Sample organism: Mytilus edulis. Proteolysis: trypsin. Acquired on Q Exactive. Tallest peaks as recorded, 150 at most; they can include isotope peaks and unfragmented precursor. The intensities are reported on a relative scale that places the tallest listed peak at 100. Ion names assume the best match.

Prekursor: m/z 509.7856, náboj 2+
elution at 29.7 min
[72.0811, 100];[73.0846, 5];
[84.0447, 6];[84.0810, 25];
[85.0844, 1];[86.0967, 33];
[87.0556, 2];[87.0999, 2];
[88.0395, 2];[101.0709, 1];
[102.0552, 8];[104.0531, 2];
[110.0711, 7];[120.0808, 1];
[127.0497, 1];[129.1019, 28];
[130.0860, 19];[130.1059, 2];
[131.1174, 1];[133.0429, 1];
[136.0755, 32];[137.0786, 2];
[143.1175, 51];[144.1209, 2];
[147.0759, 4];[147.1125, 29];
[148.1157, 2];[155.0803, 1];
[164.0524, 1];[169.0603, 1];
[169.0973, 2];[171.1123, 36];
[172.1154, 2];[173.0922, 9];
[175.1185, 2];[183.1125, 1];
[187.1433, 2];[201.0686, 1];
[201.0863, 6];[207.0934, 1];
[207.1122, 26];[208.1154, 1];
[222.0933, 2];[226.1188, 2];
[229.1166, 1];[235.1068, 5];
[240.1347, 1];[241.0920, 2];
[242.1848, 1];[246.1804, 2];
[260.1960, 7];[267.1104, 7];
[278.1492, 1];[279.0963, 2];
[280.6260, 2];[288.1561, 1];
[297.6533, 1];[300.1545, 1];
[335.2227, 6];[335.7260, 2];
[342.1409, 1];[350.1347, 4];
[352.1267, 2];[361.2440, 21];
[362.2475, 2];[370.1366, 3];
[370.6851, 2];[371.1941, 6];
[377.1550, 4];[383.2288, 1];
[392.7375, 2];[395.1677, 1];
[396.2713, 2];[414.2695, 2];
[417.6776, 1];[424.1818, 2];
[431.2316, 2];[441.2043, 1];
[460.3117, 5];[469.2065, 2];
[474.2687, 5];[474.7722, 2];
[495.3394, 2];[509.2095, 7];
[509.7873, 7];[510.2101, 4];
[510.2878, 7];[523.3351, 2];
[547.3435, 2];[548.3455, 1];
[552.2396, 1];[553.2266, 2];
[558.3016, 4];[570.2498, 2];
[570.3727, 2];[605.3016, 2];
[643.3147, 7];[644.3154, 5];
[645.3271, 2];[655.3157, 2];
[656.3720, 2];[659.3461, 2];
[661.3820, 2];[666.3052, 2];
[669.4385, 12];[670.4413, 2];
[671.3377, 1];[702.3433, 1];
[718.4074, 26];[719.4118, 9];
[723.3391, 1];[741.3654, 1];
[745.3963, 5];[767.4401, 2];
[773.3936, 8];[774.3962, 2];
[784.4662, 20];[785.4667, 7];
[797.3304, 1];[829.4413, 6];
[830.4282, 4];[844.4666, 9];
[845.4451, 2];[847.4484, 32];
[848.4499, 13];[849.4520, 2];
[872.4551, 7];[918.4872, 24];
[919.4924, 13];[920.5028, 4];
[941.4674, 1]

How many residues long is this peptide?
9 residues.

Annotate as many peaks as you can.
72.0811 V immonium, 136.0755 Y immonium, 147.1125 y1, 129.1019 y1-H2O, 207.1122 a2, 84.0810 K-NH3 immonium, 784.4662 y7, 130.0860 y1-NH3, 669.4385 y6, 844.4666 a8, 773.3936 b7, 509.7873 parent^2, 510.2878 parent^2 isotope, 785.4667 y7 isotope, 872.4551 b8, 335.2227 y6^2, 73.0846 V immonium isotope, 235.1068 b2, 474.2687 y8^2, 745.3963 a7, 350.1347 b3, 88.0395 D immonium, 670.4413 y6 isotope, 137.0786 Y immonium isotope, 246.1804 y2, 774.3962 b7 isotope, 335.7260 y6^2 isotope, 414.2695 y4, 767.4401 y7-NH3, 605.3016 b5, 474.7722 y8^2 isotope, 570.3727 y5, 392.7375 y7^2, 148.1157 y1 isotope, 130.1059 y1-H2O isotope, 208.1154 a2 isotope, 85.0844 K-NH3 immonium isotope

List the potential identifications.
1. AYDVRPAVK 99%

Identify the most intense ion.
m/z 72.0811 represents V immonium, namely the immonium ion of valine.

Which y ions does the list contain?
y1, y2, y4, y5, y6, y7 and y8.

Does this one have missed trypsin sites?
None were missed.